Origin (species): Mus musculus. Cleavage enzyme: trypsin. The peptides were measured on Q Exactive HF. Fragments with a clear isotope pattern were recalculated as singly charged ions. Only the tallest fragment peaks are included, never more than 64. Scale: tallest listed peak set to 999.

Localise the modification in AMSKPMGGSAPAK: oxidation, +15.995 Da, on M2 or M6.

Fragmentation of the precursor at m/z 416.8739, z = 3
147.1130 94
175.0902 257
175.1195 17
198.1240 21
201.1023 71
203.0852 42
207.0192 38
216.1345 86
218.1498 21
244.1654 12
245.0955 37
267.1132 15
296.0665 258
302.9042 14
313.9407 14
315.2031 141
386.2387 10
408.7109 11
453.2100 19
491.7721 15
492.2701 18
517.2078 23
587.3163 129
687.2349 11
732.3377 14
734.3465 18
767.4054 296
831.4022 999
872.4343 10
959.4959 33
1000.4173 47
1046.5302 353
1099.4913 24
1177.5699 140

b2 at 203.0852, y9 at 831.4022 and y11 at 1046.5302 can be explained by M6 but not by M2. Assigned site M6: AMSKPM[Oxidation]GGSAPAK.

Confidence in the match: 0.99
Fragment ions: y1 (147.1130); a2 (175.0902); internal SK-H2O (198.1240); b2 (203.0852); internal SK (216.1345); y2 (218.1498); internal PM[Oxidation] (245.0955); y3 (315.2031); y4 (386.2387); internal PM[Oxidation]GGSA (517.2078); y7 (587.3163); y8 (734.3465); y9-CH4SO (767.4054); y9 (831.4022); y10 (959.4959); y11 (1046.5302); y12 (1177.5699)